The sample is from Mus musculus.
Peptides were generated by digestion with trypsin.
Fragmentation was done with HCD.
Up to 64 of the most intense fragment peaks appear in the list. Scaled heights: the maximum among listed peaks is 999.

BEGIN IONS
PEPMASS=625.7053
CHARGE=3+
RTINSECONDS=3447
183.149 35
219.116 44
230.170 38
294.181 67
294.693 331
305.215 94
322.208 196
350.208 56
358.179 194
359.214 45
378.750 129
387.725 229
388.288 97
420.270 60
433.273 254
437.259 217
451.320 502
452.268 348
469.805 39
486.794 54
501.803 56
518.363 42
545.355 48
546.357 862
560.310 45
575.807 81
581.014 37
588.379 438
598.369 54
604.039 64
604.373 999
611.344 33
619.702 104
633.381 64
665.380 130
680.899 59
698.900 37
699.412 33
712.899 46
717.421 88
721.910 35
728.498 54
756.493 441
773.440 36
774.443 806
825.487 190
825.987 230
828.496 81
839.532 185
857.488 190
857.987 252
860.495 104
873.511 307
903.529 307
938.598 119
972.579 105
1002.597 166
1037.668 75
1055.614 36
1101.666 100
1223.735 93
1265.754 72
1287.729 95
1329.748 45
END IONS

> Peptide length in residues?
Number of residues: 11.

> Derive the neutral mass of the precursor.
Using (m/z − 1.00728) × 3, the mass is 1874.094 Da.

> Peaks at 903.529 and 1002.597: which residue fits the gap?
The gap comes to 99.068. The residue that fits is valine (V), residue mass 99.068.

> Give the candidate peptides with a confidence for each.
1. [TMTpro]-QLPLM[Oxidation]VVGEHK[TMTpro] (99%)

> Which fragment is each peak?
  294.69 y2^2
  305.22 tag ion
  350.21 y3-H2O^2
  358.18 PLM[Oxidation] internal
  359.21 y3^2
  387.73 y4^2
  433.27 b1
  437.26 y5^2
  451.32 y1
  486.79 y6^2
  518.36 a2
  546.36 b2
  560.31 y7^2
  588.38 y2
  604.37 parent-CH4SO^3
  619.70 parent-H2O^3
  633.38 y9-CH4SO^2
  665.38 y9^2
  699.41 y3-H2O
  712.90 b10^2
  717.42 y3
  728.50 a4
  756.49 b4
  774.44 y4
  839.53 b5-CH4SO
  873.51 y5
  903.53 b5
  938.60 b6-CH4SO
  972.58 y6
  1002.60 b6
  1037.67 b7-CH4SO
  1055.61 y7-CH4SO
  1101.67 b7
  1223.74 b9-CH4SO
  1265.75 y9-CH4SO
  1287.73 b9
  1329.75 y9